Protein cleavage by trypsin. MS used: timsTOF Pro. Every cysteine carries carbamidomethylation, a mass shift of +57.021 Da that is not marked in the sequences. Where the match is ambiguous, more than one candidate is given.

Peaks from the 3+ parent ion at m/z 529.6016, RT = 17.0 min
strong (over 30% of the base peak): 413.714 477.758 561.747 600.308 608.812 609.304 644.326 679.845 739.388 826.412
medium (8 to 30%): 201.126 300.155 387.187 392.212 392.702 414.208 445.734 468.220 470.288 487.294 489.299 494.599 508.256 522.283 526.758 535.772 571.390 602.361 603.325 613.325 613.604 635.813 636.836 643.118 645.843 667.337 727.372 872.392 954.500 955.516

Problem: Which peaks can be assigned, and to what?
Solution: 487.294 (y4), 739.388 (y6 +HD), 826.412 (y7 +S), 413.714 (y7(2+)), 954.500 (y8 +K), 477.758 (y8(2+)), 608.812 (y10(2+) +FD), 644.326 (y11(2+) +A), 679.845 (y12(2+) +A), 300.155 (b3 +DLA), 526.758 (y9-NH3(2+)), 635.813 (y11-NH3(2+)), 727.372 (y13-H2O(2+)), 201.126 (a2), 468.220 (internal DKSH)

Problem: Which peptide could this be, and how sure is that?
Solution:
1. DLAAFDKSHDQAIR, 0.99

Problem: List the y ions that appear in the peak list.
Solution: y4, y6, y7, y8, y10, y11 and y12.